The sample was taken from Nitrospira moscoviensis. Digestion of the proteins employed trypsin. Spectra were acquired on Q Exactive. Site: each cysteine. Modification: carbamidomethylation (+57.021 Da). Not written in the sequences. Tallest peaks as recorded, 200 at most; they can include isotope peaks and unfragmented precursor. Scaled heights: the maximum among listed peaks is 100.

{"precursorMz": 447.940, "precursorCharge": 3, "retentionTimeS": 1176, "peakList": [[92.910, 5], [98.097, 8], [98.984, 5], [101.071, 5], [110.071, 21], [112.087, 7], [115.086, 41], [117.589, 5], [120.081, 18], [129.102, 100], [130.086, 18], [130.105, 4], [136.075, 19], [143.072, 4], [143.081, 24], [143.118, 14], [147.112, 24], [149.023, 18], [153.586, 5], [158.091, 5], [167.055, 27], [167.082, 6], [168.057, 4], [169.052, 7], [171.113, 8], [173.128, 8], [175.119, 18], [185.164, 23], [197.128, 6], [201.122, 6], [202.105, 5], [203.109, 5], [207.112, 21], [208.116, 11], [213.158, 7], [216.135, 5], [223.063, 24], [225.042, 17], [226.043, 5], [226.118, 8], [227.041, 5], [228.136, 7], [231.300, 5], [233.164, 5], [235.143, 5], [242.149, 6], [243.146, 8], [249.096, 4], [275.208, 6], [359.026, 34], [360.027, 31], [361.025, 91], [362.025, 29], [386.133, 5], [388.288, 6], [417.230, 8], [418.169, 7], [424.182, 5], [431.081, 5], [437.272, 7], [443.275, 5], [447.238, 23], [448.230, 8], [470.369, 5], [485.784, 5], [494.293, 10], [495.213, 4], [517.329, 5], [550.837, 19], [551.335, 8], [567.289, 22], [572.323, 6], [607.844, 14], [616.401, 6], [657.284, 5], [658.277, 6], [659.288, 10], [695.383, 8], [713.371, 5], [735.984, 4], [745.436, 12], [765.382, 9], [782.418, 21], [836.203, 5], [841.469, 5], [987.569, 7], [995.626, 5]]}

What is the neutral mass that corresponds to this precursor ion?
Computed: 1340.798 Da. Method: (m/z − 1.00728) × 3.

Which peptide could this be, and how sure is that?
AAVLNKEVELKK
Match confidence: 0.99
Runners-up: nothing close

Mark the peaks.
| m/z | ion |
|---|---|
| 147.112 | y1 |
| 275.208 | y2 |
| 388.288 | y3 |
| 517.329 | y4 |
| 616.401 | y5 |
| 745.436 | y6 |
| 437.272 | y7^2+ |
| 987.569 | y8 |
| 494.293 | y8^2+ |
| 550.837 | y9^2+ |
| 143.081 | b2 |
| 242.149 | b3 |
| 129.102 | y1-18 |
| 130.086 | y1-17 |
| 485.784 | y8-17^2+ |
| 115.086 | a2 |
| 130.105 | y1-18 isotope |
| 551.335 | y9^2+ isotope |

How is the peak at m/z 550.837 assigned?
It is y9^2+ at m/z 550.837: the last 9 residues (LNKEVELKK), charge 2+.

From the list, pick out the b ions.
b2 and b3.